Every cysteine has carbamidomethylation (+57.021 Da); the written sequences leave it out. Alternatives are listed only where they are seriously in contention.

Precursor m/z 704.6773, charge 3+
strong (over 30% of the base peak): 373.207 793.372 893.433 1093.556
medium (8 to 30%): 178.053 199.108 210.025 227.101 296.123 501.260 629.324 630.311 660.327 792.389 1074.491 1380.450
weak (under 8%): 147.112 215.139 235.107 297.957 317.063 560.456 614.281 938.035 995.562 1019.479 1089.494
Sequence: KGSDELYPESITYQQPEK - almost certain
PTMs: none; Elemental formula: C93H142N22O34; Precursor mass error: +2.0 ppm; Cleavages seen: 9 of 17; Precursor neutral mass: 2111.010 Da; Stretches of unproven order: K1-L6, P8-E9, S10-I11, P16-E17
Ion assignments: 147.112 [y1], 199.108 [int. PE-CO], 215.139 [int. IT], 227.101 [int. PE], 373.207 [y3], 501.260 [y4], 629.324 [y5], 630.311 [b6], 660.327 [y11^2+], 792.389 [y6], 793.372 [b7], 893.433 [y7], 1019.479 [b9], 1093.556 [y9]

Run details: The sample was prepared from Flavobacterium johnsoniae. Sample conditions: strain: CJ1827 (streptomycin-resistant derivative of ATCC 17061); material: cell lysate; medium: Casitone Yeast Extract (CYE); extract: anti-GFP co-immunoprecipitation after DSSO cross-linking. Proteins were cut into peptides with trypsin. Acquisition was done on Q Exactive Plus. These are deconvoluted peaks, so an ion of higher charge, the precursor included, can appear at its 1+ m/z.